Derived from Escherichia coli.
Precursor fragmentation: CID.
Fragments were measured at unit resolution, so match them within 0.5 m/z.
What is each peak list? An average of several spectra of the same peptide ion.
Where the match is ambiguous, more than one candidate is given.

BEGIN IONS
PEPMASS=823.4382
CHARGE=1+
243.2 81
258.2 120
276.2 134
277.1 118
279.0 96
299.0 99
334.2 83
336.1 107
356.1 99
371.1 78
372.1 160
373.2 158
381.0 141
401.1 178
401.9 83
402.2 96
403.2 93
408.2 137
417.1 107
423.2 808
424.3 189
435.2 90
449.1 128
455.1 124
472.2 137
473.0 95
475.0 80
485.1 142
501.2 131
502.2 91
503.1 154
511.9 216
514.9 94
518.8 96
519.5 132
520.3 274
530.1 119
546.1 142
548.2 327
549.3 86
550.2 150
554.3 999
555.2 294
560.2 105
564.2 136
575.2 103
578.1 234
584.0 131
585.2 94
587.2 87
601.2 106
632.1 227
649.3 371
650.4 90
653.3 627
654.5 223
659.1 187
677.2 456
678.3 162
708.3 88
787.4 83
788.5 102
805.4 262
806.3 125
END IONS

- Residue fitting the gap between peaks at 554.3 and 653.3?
  For a gap of 99.0, the match is valine (V), with residue mass 99.1.

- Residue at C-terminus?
  Lysine, symbol K.

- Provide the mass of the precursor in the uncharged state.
  Mass (neutral) 822.431 Da, computed as (m/z − 1.00728) × 1.

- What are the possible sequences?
  GIVMFEK
Reliability: 99%
Competing matches: -

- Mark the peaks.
  276.2 y2, 423.2 y3, 554.3 y4, 653.3 y5, 401.1 b4, 548.2 b5, 677.2 b6, 649.3 a6, 805.4 parent-H2O, 424.3 y3 isotope, 549.3 b5 isotope, 555.2 y4 isotope, 678.3 b6 isotope

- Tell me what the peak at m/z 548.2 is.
  The signal at m/z 548.2 corresponds to b5, namely the first 5 residues (GIVMF), charge 1+.